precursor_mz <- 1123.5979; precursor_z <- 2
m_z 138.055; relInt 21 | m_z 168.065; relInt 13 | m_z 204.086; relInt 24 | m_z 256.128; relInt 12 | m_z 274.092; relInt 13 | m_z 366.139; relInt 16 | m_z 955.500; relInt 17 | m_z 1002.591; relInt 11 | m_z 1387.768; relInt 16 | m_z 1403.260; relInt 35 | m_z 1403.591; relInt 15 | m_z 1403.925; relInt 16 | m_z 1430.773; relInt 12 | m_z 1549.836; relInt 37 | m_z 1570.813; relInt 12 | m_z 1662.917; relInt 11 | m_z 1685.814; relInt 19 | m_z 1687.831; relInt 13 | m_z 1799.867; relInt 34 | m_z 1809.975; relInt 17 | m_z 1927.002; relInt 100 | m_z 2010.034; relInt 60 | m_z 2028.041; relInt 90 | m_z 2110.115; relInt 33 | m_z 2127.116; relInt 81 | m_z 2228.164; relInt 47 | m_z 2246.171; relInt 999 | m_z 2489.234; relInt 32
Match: TTAYFLYQQQGRLDKLTVT
Conf.: high, 99%
Molecular formula: C102H160N26O31
Calculated monoisotopic mass: 2245.1743 Da
Mass error: +3.1 ppm
Share of listed intensity explained: 83%
Backbone bonds with an ion: 9 of 18
Marked peaks: 256.128 = b_3-H2O; 955.500 = b_16-NH3++; 1002.591 = y_9; 1549.836 = y_13; 1570.813 = b_13; 1662.917 = y_14; 1685.814 = b_14; 1809.975 = y_15; 1927.002 = b_16; 2010.034 = b_17-H2O; 2028.041 = b_17; 2110.115 = b_18-NH3; 2127.116 = b_18; 2246.171 = p

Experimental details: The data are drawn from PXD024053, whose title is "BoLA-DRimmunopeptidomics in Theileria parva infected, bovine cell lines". Species of origin: Bos taurus. Cell lysis, BoLA-I depletion then BoLA-DR immunoaffinity capture (ILA-21), acid elution, RP-HPLC fractionation with odd/even pooling; nanoLC-MS/MS on PepMap C18, HCD top20 on Orbitrap Fusion Lumos or Q Exactive HF-X. The workflow contained no protease digestion step.